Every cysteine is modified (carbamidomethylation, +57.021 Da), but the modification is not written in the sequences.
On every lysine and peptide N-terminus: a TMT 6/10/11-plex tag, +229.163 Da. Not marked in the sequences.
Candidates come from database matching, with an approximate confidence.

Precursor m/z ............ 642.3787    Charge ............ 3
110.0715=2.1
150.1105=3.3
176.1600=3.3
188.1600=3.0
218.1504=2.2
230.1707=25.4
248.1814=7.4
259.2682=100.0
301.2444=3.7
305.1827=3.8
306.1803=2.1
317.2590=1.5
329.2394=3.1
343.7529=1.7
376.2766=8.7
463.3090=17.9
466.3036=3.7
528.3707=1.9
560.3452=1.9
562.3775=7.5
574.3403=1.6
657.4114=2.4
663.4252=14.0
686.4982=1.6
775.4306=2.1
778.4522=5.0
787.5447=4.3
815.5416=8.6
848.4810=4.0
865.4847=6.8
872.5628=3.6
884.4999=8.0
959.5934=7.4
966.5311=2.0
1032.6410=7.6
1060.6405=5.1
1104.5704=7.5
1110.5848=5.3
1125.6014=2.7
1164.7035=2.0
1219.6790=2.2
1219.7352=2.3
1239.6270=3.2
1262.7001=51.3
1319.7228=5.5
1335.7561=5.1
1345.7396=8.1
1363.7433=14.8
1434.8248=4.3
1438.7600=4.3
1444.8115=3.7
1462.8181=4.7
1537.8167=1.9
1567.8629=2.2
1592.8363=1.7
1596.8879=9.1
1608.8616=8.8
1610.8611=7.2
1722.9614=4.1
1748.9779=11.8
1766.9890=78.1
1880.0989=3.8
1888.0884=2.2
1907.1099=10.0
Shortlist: {"VKEGSTSDTVSK": "very high"}
Mods: only the fixed ones | Theoretical neutral mass: 1924.1086 Da | From protein: Swarming motility protein SwrC (swrC, O31501) | Position in protein: 816-827 | Measured neutral mass: 1924.114 Da | Order not shown by the fragments: none
Peak annotations: 1262.7001 (b8), 230.1707 (intact tag), 463.3090 (y2), 1363.7433 (b9), 663.4252 (y4), 1596.8879 (y11), 376.2766 (y1), 815.5416 (b3), 1345.7396 (b9-H2O), 1032.6410 (a6), 562.3775 (y3), 959.5934 (b5), 865.4847 (y6), 1110.5848 (y9), 1060.6405 (b6), 1335.7561 (a9), 778.4522 (y5), 1462.8181 (b10), 787.5447 (a3), 1434.8248 (a10), 1444.8115 (b10-H2O), 301.2444 (a1), 872.5628 (b4), 1239.6270 (y10), 329.2394 (b1), 775.4306 (b11 2+), 966.5311 (y7), 343.7529 (b2 2+), 686.4982 (b2), 574.3403 (b7 2+)

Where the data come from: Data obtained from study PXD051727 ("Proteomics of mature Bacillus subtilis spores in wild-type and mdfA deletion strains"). The sample was sourced from Bacillus subtilis PY79. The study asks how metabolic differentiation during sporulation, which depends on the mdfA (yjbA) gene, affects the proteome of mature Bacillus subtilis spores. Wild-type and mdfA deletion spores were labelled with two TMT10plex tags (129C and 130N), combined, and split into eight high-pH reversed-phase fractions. The sample: strain: PY79; material: mature spores; extract: high pH reversed-phase peptide fraction; fraction: 4. The sample was digested using trypsin. Instrument for these spectra: Orbitrap Fusion.